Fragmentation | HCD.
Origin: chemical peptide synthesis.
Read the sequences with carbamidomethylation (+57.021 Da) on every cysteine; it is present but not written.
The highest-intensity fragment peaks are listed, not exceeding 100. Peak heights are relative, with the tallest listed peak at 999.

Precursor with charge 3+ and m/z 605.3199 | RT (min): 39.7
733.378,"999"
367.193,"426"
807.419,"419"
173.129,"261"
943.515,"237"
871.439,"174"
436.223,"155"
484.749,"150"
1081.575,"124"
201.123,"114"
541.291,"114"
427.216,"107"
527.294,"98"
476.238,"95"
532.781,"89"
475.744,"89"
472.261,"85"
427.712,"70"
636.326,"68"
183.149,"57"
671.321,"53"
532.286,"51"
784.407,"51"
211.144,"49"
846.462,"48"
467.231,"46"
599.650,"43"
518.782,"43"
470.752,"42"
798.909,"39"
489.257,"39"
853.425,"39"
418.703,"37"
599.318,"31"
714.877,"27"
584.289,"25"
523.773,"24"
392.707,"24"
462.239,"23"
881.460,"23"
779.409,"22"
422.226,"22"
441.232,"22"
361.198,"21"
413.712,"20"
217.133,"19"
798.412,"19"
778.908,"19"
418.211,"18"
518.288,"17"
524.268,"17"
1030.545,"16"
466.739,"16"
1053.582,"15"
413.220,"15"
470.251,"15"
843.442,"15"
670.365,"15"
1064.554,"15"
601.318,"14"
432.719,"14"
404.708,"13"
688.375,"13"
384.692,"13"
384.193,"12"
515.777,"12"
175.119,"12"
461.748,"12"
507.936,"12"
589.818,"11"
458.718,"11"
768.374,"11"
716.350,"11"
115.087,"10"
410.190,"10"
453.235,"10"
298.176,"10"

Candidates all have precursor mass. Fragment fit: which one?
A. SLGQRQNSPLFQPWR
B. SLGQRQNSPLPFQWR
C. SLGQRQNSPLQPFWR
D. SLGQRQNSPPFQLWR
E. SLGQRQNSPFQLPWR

Choice B (SLGQRQNSPLPFQWR).

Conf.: confident
Peak annotations: y1 = 175.119, y2 = 361.198, y3 = 489.257, y4 = 636.326, y5 = 733.378, y5^2 = 367.193, y6 = 846.462, y7 = 943.515, y7^2 = 472.261, y8 = 1030.545, y8^2 = 515.777, y11^2 = 714.877, y12^2 = 778.908, y13^2 = 807.419, b2 = 201.123, b6 = 670.365, b7 = 784.407, b7^2 = 392.707, b8 = 871.439, b8^2 = 436.223, b9^2 = 484.749, b10 = 1081.575, b10^2 = 541.291, b11^2 = 589.818, y5-17 = 716.350, y13-18^2 = 798.412, y13-17^2 = 798.909, b7-17^2 = 384.193, b8-18 = 853.425, b8-18^2 = 427.216, b8-17^2 = 427.712, b9-18^2 = 475.744, b9-17^2 = 476.238, b10-17 = 1064.554, b10-18^2 = 532.286, b10-17^2 = 532.781, a2 = 173.129, a8 = 843.442, a10 = 1053.582, precursor-18^3 = 599.318, precursor-17^3 = 599.650, internal PL-28 = 183.149, internal PL = 211.144, internal SPL = 298.176, internal GQRQ = 470.251, y12^2 isotope = 779.409